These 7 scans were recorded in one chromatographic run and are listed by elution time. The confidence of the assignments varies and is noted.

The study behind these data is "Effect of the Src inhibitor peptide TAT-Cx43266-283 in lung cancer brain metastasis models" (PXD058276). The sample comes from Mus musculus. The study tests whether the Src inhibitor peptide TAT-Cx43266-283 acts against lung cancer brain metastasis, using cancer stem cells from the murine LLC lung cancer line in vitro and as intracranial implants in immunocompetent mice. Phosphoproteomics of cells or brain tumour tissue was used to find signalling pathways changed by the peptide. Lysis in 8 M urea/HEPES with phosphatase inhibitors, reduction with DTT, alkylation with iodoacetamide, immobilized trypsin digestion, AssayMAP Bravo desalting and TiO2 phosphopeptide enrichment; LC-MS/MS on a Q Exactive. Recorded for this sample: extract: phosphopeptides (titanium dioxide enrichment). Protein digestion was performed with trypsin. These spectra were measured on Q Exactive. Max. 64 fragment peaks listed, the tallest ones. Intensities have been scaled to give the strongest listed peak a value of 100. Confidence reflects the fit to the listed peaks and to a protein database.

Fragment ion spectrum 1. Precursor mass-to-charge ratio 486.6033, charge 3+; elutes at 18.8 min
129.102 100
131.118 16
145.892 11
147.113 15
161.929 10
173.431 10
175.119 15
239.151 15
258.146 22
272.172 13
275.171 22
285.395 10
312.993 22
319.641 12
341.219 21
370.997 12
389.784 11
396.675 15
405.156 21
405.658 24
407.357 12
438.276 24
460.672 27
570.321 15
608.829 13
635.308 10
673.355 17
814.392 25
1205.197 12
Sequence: unassigned

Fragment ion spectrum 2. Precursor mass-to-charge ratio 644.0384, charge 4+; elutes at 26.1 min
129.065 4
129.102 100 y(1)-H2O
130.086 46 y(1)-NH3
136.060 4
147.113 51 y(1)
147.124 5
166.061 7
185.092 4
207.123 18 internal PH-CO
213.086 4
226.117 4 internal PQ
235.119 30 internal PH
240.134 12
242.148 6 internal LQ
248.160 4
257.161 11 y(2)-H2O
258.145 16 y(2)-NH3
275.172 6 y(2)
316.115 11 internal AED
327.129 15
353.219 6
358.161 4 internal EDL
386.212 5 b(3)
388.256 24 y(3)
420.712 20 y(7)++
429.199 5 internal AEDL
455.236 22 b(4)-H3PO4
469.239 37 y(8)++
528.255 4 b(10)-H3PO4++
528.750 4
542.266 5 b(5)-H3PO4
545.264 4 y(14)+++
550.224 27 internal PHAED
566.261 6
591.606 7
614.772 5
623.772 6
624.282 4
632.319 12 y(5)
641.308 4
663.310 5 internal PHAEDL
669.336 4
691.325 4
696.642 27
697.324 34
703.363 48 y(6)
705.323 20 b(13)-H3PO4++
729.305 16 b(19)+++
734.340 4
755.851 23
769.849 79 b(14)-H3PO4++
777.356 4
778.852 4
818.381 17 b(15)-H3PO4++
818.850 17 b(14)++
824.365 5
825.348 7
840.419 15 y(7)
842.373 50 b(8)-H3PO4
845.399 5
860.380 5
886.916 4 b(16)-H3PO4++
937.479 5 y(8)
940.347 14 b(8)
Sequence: RTQS(+79.97)SGQDGRPQEEPHAEDLQK
Match confidence: 70%
Other contenders: RTQSS(+79.97)GQDGRPQEEPHAEDLQK [25%]
Organism: Mus musculus

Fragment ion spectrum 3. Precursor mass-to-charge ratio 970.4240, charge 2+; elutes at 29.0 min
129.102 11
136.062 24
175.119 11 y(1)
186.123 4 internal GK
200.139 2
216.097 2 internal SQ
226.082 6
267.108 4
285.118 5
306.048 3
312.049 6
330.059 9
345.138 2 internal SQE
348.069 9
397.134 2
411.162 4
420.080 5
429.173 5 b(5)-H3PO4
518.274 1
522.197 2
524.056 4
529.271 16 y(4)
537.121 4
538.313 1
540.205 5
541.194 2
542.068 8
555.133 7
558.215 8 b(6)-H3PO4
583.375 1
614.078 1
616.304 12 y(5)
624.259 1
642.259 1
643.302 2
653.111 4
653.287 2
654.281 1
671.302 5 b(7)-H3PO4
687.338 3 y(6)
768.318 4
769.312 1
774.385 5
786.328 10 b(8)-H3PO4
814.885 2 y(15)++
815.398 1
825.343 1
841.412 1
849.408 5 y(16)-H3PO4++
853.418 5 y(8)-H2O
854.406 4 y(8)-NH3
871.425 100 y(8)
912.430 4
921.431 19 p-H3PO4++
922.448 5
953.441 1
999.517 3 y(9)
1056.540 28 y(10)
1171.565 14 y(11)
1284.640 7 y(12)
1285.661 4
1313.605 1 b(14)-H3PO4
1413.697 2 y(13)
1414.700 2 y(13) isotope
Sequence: SGS(+79.97)SQELDGKPSASPQER
Match confidence: 60%
Other contenders: SGSS(+79.97)QELDGKPSASPQER [25%]; S(+79.97)GSSQELDGKPSASPQER [15%]
Organism: Mus musculus

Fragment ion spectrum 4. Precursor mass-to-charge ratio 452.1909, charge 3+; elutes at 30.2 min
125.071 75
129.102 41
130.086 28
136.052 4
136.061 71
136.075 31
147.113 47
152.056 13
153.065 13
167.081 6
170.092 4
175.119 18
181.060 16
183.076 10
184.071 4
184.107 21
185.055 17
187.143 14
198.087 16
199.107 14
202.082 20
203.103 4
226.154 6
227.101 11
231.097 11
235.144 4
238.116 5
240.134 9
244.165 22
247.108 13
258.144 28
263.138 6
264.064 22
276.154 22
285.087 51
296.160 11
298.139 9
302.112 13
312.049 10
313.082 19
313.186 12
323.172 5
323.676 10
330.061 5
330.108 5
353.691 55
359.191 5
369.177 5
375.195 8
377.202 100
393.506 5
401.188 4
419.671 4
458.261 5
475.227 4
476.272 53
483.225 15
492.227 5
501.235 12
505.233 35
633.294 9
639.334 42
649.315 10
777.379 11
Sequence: none found

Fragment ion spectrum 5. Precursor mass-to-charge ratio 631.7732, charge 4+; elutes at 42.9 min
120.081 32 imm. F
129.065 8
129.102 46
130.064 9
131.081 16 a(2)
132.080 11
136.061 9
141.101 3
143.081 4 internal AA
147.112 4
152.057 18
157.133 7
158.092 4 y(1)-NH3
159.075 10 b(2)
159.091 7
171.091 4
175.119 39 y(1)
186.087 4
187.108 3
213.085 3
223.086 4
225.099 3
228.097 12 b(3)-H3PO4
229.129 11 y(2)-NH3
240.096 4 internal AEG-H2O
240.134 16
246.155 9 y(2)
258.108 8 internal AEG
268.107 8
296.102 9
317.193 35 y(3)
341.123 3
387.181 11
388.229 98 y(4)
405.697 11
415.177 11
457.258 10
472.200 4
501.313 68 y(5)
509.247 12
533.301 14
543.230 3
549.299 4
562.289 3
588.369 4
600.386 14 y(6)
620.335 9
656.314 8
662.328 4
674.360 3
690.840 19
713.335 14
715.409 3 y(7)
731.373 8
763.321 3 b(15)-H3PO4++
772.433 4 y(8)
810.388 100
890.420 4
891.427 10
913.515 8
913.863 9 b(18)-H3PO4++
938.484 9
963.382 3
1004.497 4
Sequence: SAS(+79.97)TESGFHNHTDTAEGDVLAAAR
Match confidence: 35%
Other contenders: SASTES(+79.97)GFHNHTDTAEGDVLAAAR [25%]; SASTESGFHNHTDT(+79.97)AEGDVLAAAR [10%]; SASTESGFHNHT(+79.97)DTAEGDVLAAAR [10%]

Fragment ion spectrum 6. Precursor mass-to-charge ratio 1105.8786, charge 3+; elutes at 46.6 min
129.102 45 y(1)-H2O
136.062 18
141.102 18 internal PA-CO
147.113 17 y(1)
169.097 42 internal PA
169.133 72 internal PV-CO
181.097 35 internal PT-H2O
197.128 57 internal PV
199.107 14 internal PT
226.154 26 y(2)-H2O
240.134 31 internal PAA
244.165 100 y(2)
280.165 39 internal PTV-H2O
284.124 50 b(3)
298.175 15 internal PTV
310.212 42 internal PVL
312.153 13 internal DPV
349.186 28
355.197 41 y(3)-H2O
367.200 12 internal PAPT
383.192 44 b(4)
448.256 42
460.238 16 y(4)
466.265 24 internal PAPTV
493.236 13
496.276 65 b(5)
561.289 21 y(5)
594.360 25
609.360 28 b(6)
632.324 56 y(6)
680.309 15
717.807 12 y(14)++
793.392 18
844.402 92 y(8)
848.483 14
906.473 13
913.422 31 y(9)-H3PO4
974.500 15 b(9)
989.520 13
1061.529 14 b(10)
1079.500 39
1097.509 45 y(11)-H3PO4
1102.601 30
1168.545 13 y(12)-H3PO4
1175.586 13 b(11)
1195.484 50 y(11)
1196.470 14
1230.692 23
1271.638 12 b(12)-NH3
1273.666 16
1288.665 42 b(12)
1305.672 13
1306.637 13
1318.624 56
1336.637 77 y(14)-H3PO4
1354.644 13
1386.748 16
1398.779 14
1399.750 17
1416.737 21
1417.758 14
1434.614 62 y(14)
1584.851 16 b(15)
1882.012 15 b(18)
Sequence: ADPVLLNNHSNLKPAPTVPAAPSS(+79.97)PDATSEPK
Match confidence: 95%
Other contenders: ADPVLLNNHSNLKPAPTVPAAPS(+79.97)SPDATSEPK [5%]
Modified residues: phosphorylation on S24
Chemical formula: C141H228N39O51P
Explained intensity: 74%
Backbone bonds with an ion: 17 of 31
Organism: Mus musculus
Order taken from the database: A1-P3, N7-H9, K13-A15, P16-V18, P19-A21, P22-S24, P25-D26, S29-E30

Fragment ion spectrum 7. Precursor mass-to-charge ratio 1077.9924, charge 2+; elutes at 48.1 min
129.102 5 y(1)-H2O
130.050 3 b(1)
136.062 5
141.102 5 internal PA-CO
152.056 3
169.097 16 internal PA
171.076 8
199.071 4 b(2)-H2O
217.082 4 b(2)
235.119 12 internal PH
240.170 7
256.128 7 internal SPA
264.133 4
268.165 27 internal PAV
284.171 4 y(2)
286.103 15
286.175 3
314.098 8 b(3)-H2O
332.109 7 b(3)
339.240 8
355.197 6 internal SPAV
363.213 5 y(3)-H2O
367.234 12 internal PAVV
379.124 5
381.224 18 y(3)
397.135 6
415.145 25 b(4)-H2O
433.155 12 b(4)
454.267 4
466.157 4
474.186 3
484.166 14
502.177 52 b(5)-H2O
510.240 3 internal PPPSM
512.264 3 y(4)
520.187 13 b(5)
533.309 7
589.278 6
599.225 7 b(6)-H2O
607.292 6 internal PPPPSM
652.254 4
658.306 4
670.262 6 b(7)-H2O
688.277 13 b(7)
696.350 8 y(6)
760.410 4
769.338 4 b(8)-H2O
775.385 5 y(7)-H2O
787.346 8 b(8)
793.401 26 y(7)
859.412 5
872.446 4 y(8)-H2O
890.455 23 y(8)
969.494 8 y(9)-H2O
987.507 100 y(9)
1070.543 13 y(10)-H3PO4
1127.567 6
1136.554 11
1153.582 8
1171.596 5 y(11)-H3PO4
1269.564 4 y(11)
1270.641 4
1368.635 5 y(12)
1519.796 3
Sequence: (+42.01)-SSDTSPAVVTT(+79.97)PPPPSMPHK
Match confidence: 95%
Modified residues: acetylation on the N-terminus and phosphorylation on T11
Chemical formula: C90H144N23O34PS
Explained intensity: 77%
Backbone bonds with an ion: 15 of 19
Organism: Mus musculus
Order taken from the database: P6-A7, T10-T11, P15-S16, H19-K20